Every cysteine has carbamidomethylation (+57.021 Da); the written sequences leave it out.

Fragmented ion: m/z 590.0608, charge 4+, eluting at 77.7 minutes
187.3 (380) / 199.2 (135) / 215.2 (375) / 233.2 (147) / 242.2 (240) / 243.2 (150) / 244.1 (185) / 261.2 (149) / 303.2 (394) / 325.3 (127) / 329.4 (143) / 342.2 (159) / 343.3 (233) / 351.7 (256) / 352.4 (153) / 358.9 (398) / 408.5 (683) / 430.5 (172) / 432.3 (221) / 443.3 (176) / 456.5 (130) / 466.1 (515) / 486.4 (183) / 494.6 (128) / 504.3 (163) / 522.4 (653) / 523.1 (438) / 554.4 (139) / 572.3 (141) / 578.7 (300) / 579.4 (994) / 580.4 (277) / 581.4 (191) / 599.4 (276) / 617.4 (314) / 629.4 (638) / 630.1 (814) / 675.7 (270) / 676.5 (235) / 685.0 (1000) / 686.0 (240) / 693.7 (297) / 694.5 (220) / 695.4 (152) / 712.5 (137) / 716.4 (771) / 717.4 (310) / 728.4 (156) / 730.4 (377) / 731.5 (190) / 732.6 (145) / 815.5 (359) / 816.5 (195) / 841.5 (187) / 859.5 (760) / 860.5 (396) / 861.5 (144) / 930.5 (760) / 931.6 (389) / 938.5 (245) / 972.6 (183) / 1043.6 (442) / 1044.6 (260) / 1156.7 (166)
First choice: MEKDLLELQTLIDVHFEQR
Confidence: 0.99
Molecular formula: C104H169N27O33S
Theoretical neutral mass: 2356.2097 Da
Precursor error: +1.9 ppm
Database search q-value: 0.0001
Precursor neutral mass: 2356.214 Da
Order not fixed by the main ion series: M1-E2, K3-D4, Q18-R19
Assignments: 579.4 = y_4 | 716.4 = y_5 | 930.5 = y_7 | 859.5 = b_7 | 408.5 = y_6 2+ | 522.4 = y_8 2+ | 629.4 = y_10 2+ | 466.1 = y_7 2+ | 1043.6 = y_8 | 358.9 = y_5 2+ | 860.5 = b_7 isotope | 303.2 = y_2 | 931.6 = y_7 isotope | 730.4 = b_6 | 815.5 = y_6 | 617.4 = b_5 | 717.4 = y_5 isotope | 693.7 = y_11 2+ | 580.4 = y_4 isotope | 599.4 = b_5-H2O | 1044.6 = y_8 isotope | 432.3 = y_3 | 816.5 = y_6 isotope | 731.5 = b_6 isotope | 841.5 = b_7-H2O | 972.6 = b_8 | 430.5 = b_7 2+ | 1156.7 = y_9 | 504.3 = b_4 | 261.2 = b_2 | 233.2 = a_2 | 712.5 = b_6-H2O

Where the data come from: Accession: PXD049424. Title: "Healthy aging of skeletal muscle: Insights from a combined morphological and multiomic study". Biological source: Homo sapiens. Recorded for this sample: material: skeletal muscle biopsy; clinical group: healthy (no neuromuscular disorder); extract: whole tissue protein lysate, tryptic digest. Proteolysis: trypsin. MS/MS on Orbitrap Fusion Lumos, fragmentation by HCD. Expect fragment mass errors of up to 0.5 m/z.